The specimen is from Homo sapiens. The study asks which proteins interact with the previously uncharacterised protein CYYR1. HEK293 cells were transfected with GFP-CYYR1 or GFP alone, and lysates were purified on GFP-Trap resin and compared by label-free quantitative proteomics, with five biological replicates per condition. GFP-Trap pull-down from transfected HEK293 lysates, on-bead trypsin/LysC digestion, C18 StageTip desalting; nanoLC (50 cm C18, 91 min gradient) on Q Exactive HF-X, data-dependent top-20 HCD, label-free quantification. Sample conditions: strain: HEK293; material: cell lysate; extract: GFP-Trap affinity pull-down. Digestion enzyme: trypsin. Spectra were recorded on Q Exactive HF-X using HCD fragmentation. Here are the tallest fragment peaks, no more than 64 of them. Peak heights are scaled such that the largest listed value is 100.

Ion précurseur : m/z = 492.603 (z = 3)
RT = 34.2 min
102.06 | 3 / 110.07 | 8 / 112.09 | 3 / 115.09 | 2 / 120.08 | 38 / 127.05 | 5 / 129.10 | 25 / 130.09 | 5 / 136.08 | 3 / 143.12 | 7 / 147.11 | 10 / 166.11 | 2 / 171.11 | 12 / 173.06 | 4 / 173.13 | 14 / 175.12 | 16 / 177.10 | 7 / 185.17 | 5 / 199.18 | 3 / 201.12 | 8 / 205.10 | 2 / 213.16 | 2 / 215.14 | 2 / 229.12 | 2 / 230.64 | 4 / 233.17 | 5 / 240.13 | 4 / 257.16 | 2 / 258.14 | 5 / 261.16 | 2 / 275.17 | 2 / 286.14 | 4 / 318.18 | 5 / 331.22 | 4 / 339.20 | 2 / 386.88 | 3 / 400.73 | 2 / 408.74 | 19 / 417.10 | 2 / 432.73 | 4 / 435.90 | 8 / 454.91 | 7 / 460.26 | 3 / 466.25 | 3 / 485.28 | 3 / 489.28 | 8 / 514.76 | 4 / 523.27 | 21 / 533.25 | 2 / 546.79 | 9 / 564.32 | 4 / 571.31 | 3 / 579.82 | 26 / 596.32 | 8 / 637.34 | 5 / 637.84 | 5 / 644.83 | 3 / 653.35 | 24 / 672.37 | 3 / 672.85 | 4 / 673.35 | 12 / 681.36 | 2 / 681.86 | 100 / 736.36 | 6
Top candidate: IGFLNDKVEERR
Est. probability: 0.99
Could also be: none in contention
Chemical formula: C64H106N20O20; Matched intensity: 67%; Taxon: Homo sapiens; Residues whose order the peaks leave open: K7-E9
Annotation:
102.06 | 3 immonium E / 110.07 | 8 unassigned / 112.09 | 3 immonium R-NH3 / 115.09 | 2 unassigned / 120.08 | 38 immonium F / 127.05 | 5 unassigned / 129.10 | 25 unassigned / 130.09 | 5 unassigned / 136.08 | 3 unassigned / 143.12 | 7 a2 / 147.11 | 10 unassigned / 166.11 | 2 y2++ / 171.11 | 12 b2 / 173.06 | 4 unassigned / 173.13 | 14 unassigned / 175.12 | 16 y1 / 177.10 | 7 int. GF-CO / 185.17 | 5 unassigned / 199.18 | 3 unassigned / 201.12 | 8 int. VE-CO / 205.10 | 2 int. GF / 213.16 | 2 unassigned / 215.14 | 2 unassigned / 229.12 | 2 int. VE / 230.64 | 4 y3++ / 233.17 | 5 int. FL-CO / 240.13 | 4 unassigned / 257.16 | 2 unassigned / 258.14 | 5 unassigned / 261.16 | 2 int. FL / 275.17 | 2 unassigned / 286.14 | 4 unassigned / 318.18 | 5 b3 / 331.22 | 4 y2 / 339.20 | 2 unassigned / 386.88 | 3 y9+++ / 400.73 | 2 unassigned / 408.74 | 19 y6++ / 417.10 | 2 unassigned / 432.73 | 4 unassigned / 435.90 | 8 y10+++ / 454.91 | 7 y11+++ / 460.26 | 3 y3 / 466.25 | 3 y7++ / 485.28 | 3 unassigned / 489.28 | 8 unassigned / 514.76 | 4 y8-NH3++ / 523.27 | 21 y8++ / 533.25 | 2 unassigned / 546.79 | 9 unassigned / 564.32 | 4 unassigned / 571.31 | 3 unassigned / 579.82 | 26 y9++ / 596.32 | 8 unassigned / 637.34 | 5 unassigned / 637.84 | 5 unassigned / 644.83 | 3 y10-NH3++ / 653.35 | 24 y10++ / 672.37 | 3 unassigned / 672.85 | 4 y11-H2O++ / 673.35 | 12 y11-NH3++ / 681.36 | 2 unassigned / 681.86 | 100 y11++ / 736.36 | 6 unassigned